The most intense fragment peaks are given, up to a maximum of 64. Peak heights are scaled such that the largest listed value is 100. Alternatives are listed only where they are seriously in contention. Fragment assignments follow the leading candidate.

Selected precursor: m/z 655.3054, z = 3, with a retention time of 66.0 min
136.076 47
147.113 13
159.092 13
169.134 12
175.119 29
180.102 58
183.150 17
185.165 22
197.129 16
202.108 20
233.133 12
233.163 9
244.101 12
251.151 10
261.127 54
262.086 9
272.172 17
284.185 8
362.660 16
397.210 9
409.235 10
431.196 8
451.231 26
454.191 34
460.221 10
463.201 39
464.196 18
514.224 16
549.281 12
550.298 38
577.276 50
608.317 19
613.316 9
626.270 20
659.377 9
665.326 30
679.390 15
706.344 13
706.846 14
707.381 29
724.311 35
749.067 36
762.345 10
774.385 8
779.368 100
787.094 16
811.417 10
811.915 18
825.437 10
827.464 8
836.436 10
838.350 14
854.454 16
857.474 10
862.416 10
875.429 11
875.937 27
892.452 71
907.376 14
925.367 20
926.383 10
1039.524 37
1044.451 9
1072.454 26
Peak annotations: 175.119 y1 +R, 451.231 y3 +FE, 550.298 y4 +V, 665.326 y5 +D, 779.368 y6 +N, 892.452 y7 +I, 1039.524 y8 +F, 464.196 b4, 577.276 b5 +I, 724.311 b6 +M[+15.9949], 362.660 b6²⁺, 838.350 b7 +N, 463.201 b8²⁺ +S, 1072.454 b9 +F, 762.345 y6-NH3, 875.429 y7-NH3, 907.376 b8-H2O, 454.191 b8-H2O²⁺, 549.281 a5, 233.133 IM[+15.9949]-CO internal, 261.127 IM[+15.9949] internal, 262.086 M[+15.9949]N internal
Possible identities: {"RGM[+31.9898]SIM[+15.9949]NSFINDVFER": 0.85}
Calculated mass: 1962.8928 Da; Explained intensity: 50%; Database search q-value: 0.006; Protein: Histone H2B (Esi_0037_0094, D7FWI8); Taxon: Ectocarpus siliculosus

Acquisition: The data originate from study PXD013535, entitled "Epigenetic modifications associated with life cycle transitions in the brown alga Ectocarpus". The origin of the sample is Ectocarpus siliculosus. Proteolytic enzyme: trypsin. Fragmentation: HCD; instrument: Q Exactive HF-X.